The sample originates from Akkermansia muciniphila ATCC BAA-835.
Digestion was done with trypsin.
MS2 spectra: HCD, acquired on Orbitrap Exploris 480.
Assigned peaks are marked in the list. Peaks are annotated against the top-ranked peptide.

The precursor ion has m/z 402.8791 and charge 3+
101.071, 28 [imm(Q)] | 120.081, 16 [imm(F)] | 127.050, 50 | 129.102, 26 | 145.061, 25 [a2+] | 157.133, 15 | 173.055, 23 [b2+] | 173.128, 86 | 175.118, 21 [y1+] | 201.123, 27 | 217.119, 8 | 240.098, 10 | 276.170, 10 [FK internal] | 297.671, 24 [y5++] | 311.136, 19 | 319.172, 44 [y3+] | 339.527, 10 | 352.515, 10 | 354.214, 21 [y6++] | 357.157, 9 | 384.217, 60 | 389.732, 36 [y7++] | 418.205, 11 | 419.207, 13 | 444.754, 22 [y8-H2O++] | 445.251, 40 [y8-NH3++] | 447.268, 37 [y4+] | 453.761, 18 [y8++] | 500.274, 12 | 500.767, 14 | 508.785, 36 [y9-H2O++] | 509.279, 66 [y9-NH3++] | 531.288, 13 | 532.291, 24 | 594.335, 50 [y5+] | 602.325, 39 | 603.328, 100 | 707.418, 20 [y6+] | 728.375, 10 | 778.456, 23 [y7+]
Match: GDQQALFKGSR
Reliability: 99%
Not ruled out: none close
Calculated mass: 1205.6153 Da
Intensity explained: 50%
Backbone bonds with an ion: 8 of 10
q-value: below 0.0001
From protein: Biopolymer transporter ExbD (Amuc_0547, B2UP15)
Protein positions: 127-137
Protein's organism: Akkermansia muciniphila